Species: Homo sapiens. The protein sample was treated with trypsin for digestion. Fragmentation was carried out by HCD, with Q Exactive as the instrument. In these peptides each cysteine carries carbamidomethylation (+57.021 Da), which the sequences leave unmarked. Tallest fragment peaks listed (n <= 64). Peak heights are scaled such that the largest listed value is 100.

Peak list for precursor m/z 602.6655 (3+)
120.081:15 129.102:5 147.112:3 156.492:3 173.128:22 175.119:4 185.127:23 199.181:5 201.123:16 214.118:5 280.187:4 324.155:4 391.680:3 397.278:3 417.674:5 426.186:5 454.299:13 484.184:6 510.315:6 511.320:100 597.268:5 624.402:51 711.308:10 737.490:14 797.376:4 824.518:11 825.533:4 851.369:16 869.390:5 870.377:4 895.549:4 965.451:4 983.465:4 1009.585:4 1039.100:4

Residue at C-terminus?
That is arginine (R).

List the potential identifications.
LSPPECLNASLLGGVLR[Label:13C(6)15N(4)]
Reliability: 99%
Competing matches: -

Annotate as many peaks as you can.
- y1, 185.127
- y3, 397.278
- y4, 454.299
- y5, 511.320
- y6, 624.402
- y7, 737.490
- y8, 824.518
- y9, 895.549
- b2, 201.123
- b7, 797.376
- a2, 173.128
- internal GGV, 214.118
- internal PPE, 324.155
- internal PPEC, 484.184
- internal PPECL, 597.268
- internal PPECLN, 711.308

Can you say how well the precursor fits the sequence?
Expected m/z 602.6654; deviation +0.1 ppm.

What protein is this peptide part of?
Transcription factor AP-2-epsilon (TFAP2E, Q6VUC0), residues 245 to 261; the same sequence is also encoded elsewhere (other genes: 3).